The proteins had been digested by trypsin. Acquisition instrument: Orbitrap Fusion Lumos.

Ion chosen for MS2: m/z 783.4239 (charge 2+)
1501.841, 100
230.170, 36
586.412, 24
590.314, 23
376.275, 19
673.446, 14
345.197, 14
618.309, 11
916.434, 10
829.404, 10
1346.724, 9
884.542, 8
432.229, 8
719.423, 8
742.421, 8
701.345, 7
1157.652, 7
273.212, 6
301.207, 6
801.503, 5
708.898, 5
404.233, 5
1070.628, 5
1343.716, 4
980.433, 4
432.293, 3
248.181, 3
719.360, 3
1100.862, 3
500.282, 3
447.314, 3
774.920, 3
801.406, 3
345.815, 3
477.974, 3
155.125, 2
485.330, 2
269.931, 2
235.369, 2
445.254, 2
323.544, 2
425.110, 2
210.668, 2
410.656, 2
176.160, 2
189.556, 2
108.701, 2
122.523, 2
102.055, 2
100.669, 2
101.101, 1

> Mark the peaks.
y1 (376.275), y3 (586.412), y4 (673.446), y5 (801.503), b1 (345.197), b2 (432.229), b3 (618.309), b6 (980.433), y6-CH4SO (884.542), y8-CH4SO (1157.652), b4-CH4SO (701.345), b5-CH4SO (829.404), b6-CH4SO (916.434), a2 (404.233), a3 (590.314), cleaved tag (230.170)

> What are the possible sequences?
(+229.16)-DSWM(+15.99)QSPLK(+229.16), confident

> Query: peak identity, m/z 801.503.
It is y5 at m/z 801.503: the last 5 residues (QSPLK), charge 1+.